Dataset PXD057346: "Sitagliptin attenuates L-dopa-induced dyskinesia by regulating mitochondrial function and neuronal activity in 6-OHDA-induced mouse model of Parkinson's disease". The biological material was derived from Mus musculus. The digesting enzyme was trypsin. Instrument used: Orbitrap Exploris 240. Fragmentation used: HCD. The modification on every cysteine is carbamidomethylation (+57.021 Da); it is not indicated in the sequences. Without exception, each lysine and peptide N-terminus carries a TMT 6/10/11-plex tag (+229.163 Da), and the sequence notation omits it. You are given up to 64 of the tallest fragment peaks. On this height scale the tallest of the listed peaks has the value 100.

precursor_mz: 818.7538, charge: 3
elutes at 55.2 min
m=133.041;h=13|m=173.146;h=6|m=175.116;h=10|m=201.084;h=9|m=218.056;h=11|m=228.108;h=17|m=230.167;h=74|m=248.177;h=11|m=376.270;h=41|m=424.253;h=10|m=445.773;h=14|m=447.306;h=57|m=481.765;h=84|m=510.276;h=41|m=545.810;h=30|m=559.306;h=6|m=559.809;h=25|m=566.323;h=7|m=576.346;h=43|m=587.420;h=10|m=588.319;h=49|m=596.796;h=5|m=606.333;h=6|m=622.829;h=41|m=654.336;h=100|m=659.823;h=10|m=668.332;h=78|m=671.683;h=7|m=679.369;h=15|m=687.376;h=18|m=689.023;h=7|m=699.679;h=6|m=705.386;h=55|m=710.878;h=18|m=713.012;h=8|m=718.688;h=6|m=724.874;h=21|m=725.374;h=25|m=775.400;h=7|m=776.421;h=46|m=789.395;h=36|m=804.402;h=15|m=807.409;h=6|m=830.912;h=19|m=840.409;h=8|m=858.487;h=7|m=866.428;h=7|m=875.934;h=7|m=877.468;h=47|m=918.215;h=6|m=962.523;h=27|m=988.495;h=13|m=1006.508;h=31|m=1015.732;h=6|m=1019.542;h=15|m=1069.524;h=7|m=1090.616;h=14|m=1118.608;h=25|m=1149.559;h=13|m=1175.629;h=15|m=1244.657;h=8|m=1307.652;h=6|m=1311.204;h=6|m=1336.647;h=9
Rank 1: KMEDGVGCLETAEEAK (confidence 99%)
Molecular formula: C95[13C]12H179N22[15N]3O35S2
Monoisotopic mass: 2453.2750 Da
Mass error: -14.4 ppm
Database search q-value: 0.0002
From protein: Myosin-9 (Myh9, Q8VDD5)
Protein positions: 1372-1387
Taxon: Mus musculus
Interpreted peaks: 133.041 immonium C(cam); 201.084 internal AE; 218.056 internal GC; 230.167 cleaved tag; 376.270 y1; 424.253 b3^2; 447.306 y2; 481.765 b4^2; 510.276 b5^2; 559.809 b6^2; 576.346 y3; 587.420 b1; 588.319 b7^2; 659.823 b8-17^2; 668.332 b8^2; 687.376 y4-18; 705.386 y4; 724.874 b9^2; 725.374 b9^2 iso1; 776.421 y5; 789.395 b10^2; 830.912 b11-18^2; 866.428 b12-18^2; 877.468 y6; 962.523 b4; 988.495 y7-18; 1006.508 y7; 1019.542 b5; 1090.616 a6; 1118.608 b6; 1175.629 b7; 1336.647 y10